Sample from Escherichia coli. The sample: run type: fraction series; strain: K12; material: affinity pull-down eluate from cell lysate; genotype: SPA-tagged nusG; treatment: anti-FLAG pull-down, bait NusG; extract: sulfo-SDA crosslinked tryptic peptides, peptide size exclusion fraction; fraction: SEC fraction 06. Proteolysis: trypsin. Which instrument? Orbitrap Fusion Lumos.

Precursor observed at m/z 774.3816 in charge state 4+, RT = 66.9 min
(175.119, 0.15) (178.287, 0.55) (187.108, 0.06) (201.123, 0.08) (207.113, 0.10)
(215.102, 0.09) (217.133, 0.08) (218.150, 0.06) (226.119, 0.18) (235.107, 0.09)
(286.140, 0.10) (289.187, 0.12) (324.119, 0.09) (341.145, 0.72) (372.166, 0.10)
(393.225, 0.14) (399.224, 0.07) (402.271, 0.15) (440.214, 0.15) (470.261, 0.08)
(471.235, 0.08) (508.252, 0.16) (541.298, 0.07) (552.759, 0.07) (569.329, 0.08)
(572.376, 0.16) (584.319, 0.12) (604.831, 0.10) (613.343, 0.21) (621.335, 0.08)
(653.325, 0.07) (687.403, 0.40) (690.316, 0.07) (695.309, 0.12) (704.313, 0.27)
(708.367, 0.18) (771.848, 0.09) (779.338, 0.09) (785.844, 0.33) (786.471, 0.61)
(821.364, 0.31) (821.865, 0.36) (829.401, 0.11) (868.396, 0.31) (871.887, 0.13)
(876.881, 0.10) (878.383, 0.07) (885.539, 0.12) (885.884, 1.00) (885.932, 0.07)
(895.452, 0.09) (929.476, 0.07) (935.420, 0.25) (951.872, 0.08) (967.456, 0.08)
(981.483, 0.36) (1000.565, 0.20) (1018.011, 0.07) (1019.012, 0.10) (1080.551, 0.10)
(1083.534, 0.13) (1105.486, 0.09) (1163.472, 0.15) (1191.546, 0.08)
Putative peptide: VDTIEDHIMHSEYAEVPQDVVDAVLAAK [confident]
Modifications: none; Precursor error: +0.3 ppm; Explained intensity: 61%; From protein: S-adenosylmethionine:tRNA ribosyltransferase-isomerase (queA, P0A7G0); Position in protein: 217-244; Species: Escherichia coli; Neutral mass: 3093.497 Da; Order taken from the database: V1-D2, T3-H10, S11-E12, P17-Q18, A23-V24, A27-K28
Interpreted peaks:
(175.119, 0.15)[unknown] (178.287, 0.55)[unknown] (187.108, 0.06)[a_2] (201.123, 0.08)[y_2-NH3] (207.113, 0.10)[internal YA-CO]
(215.102, 0.09)[b_2] (217.133, 0.08)[unknown] (218.150, 0.06)[y_2] (226.119, 0.18)[internal PQ] (235.107, 0.09)[internal YA]
(286.140, 0.10)[internal VDA] (289.187, 0.12)[y_3] (324.119, 0.09)[unknown] (341.145, 0.72)[internal PQD] (372.166, 0.10)[unknown]
(393.225, 0.14)[unknown] (399.224, 0.07)[internal DAVL] (402.271, 0.15)[y_4] (440.214, 0.15)[internal VPQD] (470.261, 0.08)[unknown]
(471.235, 0.08)[unknown] (508.252, 0.16)[unknown] (541.298, 0.07)[unknown] (552.759, 0.07)[unknown] (569.329, 0.08)[unknown]
(572.376, 0.16)[y_6] (584.319, 0.12)[unknown] (604.831, 0.10)[y_12-NH3^2+] (613.343, 0.21)[y_12^2+] (621.335, 0.08)[unknown]
(653.325, 0.07)[unknown] (687.403, 0.40)[y_7] (690.316, 0.07)[unknown] (695.309, 0.12)[b_12-H2O^2+] (704.313, 0.27)[b_12^2+]
(708.367, 0.18)[unknown] (771.848, 0.09)[unknown] (779.338, 0.09)[unknown] (785.844, 0.33)[b_13^2+] (786.471, 0.61)[y_8]
(821.364, 0.31)[b_14^2+] (821.865, 0.36)[b_14^2+ isotope] (829.401, 0.11)[unknown] (868.396, 0.31)[unknown] (871.887, 0.13)[unknown]
(876.881, 0.10)[b_15-H2O^2+] (878.383, 0.07)[unknown] (885.539, 0.12)[y_9] (885.884, 1.00)[b_15^2+] (885.932, 0.07)[unknown]
(895.452, 0.09)[unknown] (929.476, 0.07)[unknown] (935.420, 0.25)[b_16^2+] (951.872, 0.08)[unknown] (967.456, 0.08)[unknown]
(981.483, 0.36)[unknown] (1000.565, 0.20)[y_10] (1018.011, 0.07)[unknown] (1019.012, 0.10)[unknown] (1080.551, 0.10)[unknown]
(1083.534, 0.13)[unknown] (1105.486, 0.09)[b_19^2+] (1163.472, 0.15)[unknown] (1191.546, 0.08)[b_10]